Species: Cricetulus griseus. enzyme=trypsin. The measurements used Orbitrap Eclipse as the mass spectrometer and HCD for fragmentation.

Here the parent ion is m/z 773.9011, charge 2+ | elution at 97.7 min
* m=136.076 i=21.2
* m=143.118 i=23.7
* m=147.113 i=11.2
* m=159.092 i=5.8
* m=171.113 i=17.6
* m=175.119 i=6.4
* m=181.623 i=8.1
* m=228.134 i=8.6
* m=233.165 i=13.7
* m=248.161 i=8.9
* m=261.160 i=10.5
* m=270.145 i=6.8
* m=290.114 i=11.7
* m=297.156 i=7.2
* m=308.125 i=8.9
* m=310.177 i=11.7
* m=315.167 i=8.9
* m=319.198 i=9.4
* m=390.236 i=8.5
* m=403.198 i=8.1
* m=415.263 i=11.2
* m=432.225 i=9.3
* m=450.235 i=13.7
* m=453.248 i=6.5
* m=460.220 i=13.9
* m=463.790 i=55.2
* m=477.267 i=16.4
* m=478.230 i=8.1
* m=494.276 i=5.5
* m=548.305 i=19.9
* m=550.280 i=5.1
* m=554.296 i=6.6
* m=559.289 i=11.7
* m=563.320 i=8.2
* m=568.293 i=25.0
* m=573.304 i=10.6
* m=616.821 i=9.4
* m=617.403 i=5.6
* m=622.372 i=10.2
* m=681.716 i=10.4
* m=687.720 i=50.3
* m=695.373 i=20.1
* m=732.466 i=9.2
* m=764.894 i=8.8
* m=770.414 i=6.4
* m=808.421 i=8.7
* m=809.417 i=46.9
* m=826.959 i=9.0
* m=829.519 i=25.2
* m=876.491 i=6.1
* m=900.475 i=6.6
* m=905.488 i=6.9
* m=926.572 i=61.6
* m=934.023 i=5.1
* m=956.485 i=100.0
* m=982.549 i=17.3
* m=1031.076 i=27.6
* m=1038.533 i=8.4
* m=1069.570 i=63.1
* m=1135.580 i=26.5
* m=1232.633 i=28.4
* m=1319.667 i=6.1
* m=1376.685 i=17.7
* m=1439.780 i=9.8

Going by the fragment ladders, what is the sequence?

Precursor (2+) at m/z 773.9011: neutral mass 1545.788 Da.

y ladder as read from the C-terminus, with water plus a proton (19.018) as the base:
y1 147.113: +128.095 = K
y2 248.161: +101.048 = T
y3 319.198: +71.037 = A
y4 390.236: +71.038 = A
y5 477.267: +87.031 = S
y6 548.305: +71.038 = A
y7 695.373: +147.068 = F
y8 809.417: +114.044 = N
y9 956.485: +147.068 = F
y10 1069.570: +113.085 = L/I
y11 1232.633: +163.063 = Y
y12 1319.667: +87.034 = S
y13 1376.685: +57.018 = G
Remaining mass between the last y ion and MH+: 170.11 = a gap that may be A + V, or G + L/I (this step gives no order)

With a proton (1.007) as the starting point, the b ladder from the N-terminus reads:
b2 171.113: +170.106 = a gap that may be A + V, or G + L/I (this step gives no order)
b3 228.134: +57.021 = G
b4 315.167: +87.033 = S
b5 478.230: +163.063 = Y

Combined: <gap 170.106>GSYLFNFASAATK. These steps give only the mass of each gap. L = Leu or Ile.

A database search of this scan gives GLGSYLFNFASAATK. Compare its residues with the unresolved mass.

GL accounts for the 170.106 gap (calc. 170.106).
Peptide mass: 1545.783 Da (calculated).

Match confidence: very high
Fragment assignments: 956.49 y(9), 1069.57 y(10), 809.42 y(8), 1232.63 y(11), 143.12 a(2), 136.08 immonium Y, 695.37 y(7), 548.31 y(6), 1376.69 y(13), 171.11 b(2), 477.27 y(5), 460.22 b(5)-H2O, 450.24 a(5), 290.11 int. GSY-H2O, 147.11 y(1), 573.30 b(6)-H2O, 319.20 y(3), 616.82 y(11) 2+, 315.17 b(4), 308.13 int. GSY, 248.16 y(2), 764.89 p-H2O 2+, 228.13 b(3), 390.24 y(4), 478.23 b(5), 297.16 b(4)-H2O, 1319.67 y(12)
Apparently also in the isolation window: LFPPWIKPADTEPPPLLVYK, charge 3, m/z 774.44; its peaks: 261.16 b(2), 310.18 y(2), 732.47 y(6), 829.52 y(7), 926.57 y(8), 1439.78 y(13)